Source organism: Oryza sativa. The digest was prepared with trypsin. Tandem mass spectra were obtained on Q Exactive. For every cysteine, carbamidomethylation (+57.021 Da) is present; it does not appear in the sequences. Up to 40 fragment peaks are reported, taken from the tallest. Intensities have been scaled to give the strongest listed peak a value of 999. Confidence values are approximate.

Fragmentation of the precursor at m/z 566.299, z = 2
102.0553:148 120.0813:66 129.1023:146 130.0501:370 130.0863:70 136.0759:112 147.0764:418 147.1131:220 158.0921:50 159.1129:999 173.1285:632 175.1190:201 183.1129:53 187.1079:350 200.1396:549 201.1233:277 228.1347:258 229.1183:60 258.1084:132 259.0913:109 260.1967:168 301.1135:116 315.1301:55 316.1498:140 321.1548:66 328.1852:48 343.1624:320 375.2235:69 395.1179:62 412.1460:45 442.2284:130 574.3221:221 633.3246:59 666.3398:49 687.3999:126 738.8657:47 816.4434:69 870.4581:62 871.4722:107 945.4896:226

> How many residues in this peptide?
The peptide is 10 residues long.

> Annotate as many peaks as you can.
y1 +K 147.11 | y2 +I 260.20 | y3 +D 375.22 | y5 +AQ 574.32 | y6 +I 687.40 | y7 +E 816.44 | y8 +E 945.49 | b2 +SV 187.11 | b3 +E 316.15 | y1-H2O 129.10 | y1-NH3 130.09 | a2 159.11 | int. AQD 315.13 | int. EIAQ 442.23 | imm E 102.06

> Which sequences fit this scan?
SVEEIAQDIK (high)